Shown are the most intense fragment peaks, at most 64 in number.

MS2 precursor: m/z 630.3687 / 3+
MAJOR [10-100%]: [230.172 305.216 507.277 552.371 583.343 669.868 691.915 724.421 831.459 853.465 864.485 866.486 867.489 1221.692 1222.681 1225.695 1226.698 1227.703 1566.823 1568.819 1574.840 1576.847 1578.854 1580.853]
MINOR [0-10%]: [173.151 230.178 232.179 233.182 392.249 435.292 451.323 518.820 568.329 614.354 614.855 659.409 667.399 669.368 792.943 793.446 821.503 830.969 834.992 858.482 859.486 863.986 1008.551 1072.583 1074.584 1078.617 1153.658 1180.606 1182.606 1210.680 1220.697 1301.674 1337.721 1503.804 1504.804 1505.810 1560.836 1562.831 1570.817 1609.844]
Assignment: (+304.21)-SDPK(+304.21)EGDTK(+304.21) (secure, 99%)
PTMs: a TMTpro tag on the N-terminus, a TMTpro tag on K4 and a TMTpro tag on K9
Calculated mass: 1888.0723 Da
Precursor mass error: +6.3 ppm
Bond coverage: 7 of 8
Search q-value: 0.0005
Neutral mass: 1888.084 Da
Stretches of unproven order: P3-K4
What each peak is: 305.216 [cleaved tag], 392.249 [b1], 451.323 [y1], 507.277 [b2], 518.820 [b4^2+], 552.371 [y2], 583.343 [b5^2+], 659.409 [int PK(+304.21)E], 667.399 [y3], 669.368 [b7^2+], 669.868 [b7^2+ iso1], 691.915 [y7^2+], 724.421 [y4], 831.459 [int PK(+304.21)EGD], 853.465 [y5], 1337.721 [b7]

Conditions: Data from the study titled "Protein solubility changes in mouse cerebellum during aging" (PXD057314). The sample was sourced from Mus musculus. The sample: run type: fraction series; material: cerebellum; fraction: 64. The peptides come from proteins digested with trypsin. Acquisition: HCD on Orbitrap Exploris 480.